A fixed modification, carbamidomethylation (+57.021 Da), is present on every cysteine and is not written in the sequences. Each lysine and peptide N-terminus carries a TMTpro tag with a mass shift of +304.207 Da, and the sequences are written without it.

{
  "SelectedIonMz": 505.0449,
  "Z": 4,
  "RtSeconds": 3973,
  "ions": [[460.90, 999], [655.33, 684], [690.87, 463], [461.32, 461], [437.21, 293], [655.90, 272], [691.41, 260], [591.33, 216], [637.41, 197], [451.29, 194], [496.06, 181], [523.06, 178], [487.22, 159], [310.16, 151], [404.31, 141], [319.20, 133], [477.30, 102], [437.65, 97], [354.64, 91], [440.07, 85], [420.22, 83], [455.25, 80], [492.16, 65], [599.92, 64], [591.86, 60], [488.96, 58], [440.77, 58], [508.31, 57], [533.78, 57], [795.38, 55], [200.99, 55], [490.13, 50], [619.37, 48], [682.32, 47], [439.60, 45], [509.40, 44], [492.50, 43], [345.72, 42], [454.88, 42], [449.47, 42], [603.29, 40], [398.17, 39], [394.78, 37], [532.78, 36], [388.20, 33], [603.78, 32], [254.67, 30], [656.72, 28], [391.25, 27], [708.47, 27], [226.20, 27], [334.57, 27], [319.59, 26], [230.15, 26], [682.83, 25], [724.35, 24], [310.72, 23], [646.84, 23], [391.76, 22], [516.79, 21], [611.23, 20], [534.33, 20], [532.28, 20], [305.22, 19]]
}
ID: HILIVDADQAEGK - confident, 99%
Elemental formula: C77[13C]14H151N19[15N]4O27
Precursor mass error: +0.2 ppm
Intensity explained: 29%
Bond coverage: 5 of 12
Measured neutral mass: 2016.150 Da
Annotated peaks: 451.29 y1, 508.31 y2, 637.41 y3, 319.20 y3++, 708.47 y4, 354.64 y4++, 591.33 b8++, 655.33 b9++, 690.87 b10++

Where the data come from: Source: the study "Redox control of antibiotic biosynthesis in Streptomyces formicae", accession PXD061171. The sample derives from Streptomyces formicae. Recorded for this sample: material: whole-cell biomass; medium: SFM agar; time: 5 days growth. Proteins were subjected to digestion with trypsin. Instrument: Orbitrap Eclipse, CID. Fragments were measured at unit resolution, so match them within 0.5 m/z.